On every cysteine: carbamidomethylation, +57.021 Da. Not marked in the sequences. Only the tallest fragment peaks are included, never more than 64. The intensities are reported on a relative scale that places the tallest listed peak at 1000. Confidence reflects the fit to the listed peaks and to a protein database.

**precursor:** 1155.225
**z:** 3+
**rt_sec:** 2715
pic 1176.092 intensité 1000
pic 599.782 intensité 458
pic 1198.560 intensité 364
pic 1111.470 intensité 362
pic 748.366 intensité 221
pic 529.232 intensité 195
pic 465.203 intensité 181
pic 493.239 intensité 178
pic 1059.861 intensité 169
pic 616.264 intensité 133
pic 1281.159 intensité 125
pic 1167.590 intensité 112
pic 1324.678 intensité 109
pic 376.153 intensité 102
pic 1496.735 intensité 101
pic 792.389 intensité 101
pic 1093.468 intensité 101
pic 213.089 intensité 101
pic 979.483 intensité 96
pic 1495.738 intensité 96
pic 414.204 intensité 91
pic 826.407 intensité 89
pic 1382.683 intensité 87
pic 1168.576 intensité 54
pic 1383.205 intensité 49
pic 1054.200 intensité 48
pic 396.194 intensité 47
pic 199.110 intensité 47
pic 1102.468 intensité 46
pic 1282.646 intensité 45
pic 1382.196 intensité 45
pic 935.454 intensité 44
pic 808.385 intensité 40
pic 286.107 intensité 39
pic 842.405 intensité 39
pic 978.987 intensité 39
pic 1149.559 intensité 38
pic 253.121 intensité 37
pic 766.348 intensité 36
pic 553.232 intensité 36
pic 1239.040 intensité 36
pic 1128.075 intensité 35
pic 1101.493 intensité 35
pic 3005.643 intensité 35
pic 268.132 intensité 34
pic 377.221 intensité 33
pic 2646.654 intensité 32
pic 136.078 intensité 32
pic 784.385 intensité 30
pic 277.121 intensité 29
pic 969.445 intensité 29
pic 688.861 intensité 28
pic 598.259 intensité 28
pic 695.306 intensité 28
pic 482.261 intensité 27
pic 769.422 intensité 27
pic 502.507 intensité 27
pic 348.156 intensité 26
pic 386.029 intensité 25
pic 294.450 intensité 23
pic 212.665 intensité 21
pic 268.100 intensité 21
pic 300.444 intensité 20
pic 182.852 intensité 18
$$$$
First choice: ASQ[Deamidated]PTSQDSPLPPSLSSVTSPSLPPTHASDSGSSR - toss-up, 40% or ASQPTSQ[Deamidated]DSPLPPSLSSVTSPSLPPTHASDSGSSR - long shot, 35% or ASQPTSQDSPLPPSLSSVTSPSLPPTHASDSGSSR with an M+1 precursor - long shot, 15%
Species: Homo sapiens; Neutral mass: 3462.653 Da
What each peak is (best match):
y5	493.24
y7	695.31
y7++	348.16
y8	766.35
y11	1101.49
y12	1198.56
y12++	599.78
y15	1495.74
y15++	748.37
y17++	842.41
y19++	935.45
y20++	978.99
y24++	1176.09
y26++	1281.16
y27++	1324.68
y28++	1382.20
y24-NH3++	1167.59
parent-NH3+++	1149.56
PT internal	199.11
PTSQ internal	414.20
PTSQD internal	529.23
PTSQDS internal	616.26
y15 M+1	1496.74

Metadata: Source species: Homo sapiens. Fragmentation type: HCD.